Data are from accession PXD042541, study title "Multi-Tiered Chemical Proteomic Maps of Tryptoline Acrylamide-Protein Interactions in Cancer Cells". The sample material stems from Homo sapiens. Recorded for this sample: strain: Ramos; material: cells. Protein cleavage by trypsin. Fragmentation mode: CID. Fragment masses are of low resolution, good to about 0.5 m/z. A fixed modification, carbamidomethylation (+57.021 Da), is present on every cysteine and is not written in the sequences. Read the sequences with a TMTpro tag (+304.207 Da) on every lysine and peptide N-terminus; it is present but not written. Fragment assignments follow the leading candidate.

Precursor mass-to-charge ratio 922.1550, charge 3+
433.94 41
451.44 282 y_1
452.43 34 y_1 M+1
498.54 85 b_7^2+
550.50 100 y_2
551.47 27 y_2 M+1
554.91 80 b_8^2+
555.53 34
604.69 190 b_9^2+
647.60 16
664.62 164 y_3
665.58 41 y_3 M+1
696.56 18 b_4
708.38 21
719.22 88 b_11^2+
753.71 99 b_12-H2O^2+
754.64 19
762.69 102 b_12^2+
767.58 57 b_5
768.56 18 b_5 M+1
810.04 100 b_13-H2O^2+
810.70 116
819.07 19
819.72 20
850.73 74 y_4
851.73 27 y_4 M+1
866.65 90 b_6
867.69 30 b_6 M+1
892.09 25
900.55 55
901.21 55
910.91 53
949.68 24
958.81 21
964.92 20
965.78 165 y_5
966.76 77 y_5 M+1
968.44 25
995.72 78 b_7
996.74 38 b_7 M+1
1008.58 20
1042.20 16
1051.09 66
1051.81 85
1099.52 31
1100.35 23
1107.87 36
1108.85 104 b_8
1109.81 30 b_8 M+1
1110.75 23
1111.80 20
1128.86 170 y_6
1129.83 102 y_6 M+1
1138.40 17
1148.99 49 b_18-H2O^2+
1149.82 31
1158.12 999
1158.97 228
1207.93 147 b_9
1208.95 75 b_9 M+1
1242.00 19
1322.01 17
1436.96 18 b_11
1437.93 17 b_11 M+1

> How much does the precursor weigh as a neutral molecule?
It comes to 2763.443 Da, via (m/z − 1.00728) × 3.

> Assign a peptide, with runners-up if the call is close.
GGNYAVELVNDSLYDWNVK
Reliability: very high